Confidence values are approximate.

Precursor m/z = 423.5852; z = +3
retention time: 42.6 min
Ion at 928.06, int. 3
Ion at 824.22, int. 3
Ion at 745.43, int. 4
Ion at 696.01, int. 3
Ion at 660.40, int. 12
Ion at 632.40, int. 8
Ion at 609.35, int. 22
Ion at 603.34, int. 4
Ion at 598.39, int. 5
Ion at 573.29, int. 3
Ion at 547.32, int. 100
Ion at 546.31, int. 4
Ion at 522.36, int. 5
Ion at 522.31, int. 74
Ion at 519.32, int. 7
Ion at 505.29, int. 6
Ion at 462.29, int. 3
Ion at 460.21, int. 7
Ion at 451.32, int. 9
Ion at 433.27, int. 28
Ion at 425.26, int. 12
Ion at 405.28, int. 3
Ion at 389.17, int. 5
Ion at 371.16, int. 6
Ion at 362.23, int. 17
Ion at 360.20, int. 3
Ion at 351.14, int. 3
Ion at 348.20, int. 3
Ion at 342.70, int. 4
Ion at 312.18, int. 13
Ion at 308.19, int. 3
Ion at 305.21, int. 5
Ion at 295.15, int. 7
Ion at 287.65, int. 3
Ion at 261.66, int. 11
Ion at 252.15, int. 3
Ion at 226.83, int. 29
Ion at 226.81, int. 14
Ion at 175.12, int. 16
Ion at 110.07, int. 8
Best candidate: [TMTpro]-GANLSPLHR
Conf.: secure
PTMs: a TMTpro tag on the N-terminus
Chemical formula: C49[13C]7H94N16[15N]2O15
Monoisotopic mass: 1267.7322 Da
Precursor error: +1.3 ppm
Intensity explained: 74%
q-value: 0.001
Neutral mass: 1267.734 Da
Stretches of unproven order: none
Matched peaks:
547.32: b3+
522.31: y4+
433.27: b2+
609.35: y5+
362.23: b1+
175.12: y1+
312.18: y2+
660.40: b4+
425.26: y3+
261.66: y4++
110.07: H immonium
632.40: a4+
295.15: y2-NH3+
519.32: a3+
505.29: y4-NH3+
305.21: whole tag
405.28: a2+
348.20: internal PLH

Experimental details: Digestion was done with trypsin. Note that the instrument was Orbitrap Fusion Lumos.